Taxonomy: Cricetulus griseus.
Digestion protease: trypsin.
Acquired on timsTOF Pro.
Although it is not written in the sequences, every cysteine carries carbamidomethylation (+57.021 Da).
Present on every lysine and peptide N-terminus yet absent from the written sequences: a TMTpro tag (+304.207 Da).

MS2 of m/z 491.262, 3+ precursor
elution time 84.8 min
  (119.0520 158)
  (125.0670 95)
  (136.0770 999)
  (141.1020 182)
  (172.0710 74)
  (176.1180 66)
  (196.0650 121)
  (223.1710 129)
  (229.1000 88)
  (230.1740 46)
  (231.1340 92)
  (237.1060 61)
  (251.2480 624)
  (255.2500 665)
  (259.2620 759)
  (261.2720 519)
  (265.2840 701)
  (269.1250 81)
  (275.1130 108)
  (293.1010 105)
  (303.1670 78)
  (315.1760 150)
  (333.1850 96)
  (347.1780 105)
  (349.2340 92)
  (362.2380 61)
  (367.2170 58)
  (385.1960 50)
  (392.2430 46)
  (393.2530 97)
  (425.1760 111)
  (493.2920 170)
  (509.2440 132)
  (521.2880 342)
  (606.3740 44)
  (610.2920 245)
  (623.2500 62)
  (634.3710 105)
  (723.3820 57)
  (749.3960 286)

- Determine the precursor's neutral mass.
  1470.764 Da, obtained as 3 × (m/z − 1.00728).

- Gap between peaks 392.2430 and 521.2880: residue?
  The gap equals 129.0450 and corresponds to glutamate (E), which has a residue mass of 129.0426.

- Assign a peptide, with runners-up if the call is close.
  SELDLTYGNR (near certain)

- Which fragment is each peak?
  imm(Y) (136.0770) | b2+ (521.2880) | b4+ (749.3960) | y5+ (610.2920) | a2+ (493.2920) | y4+ (509.2440) | b3+ (634.3710) | y6+ (723.3820) | b1+ (392.2430) | a3+ (606.3740)

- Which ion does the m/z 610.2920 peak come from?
  The ion observed at m/z 610.2920 is y5+. It represents the last 5 residues (TYGNR), charge 1+.

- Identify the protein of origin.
  Glucose-6-phosphate 1-dehydrogenase (G6PD, O55044), residues 418 to 427; the same sequence is also encoded elsewhere (other genes: 2).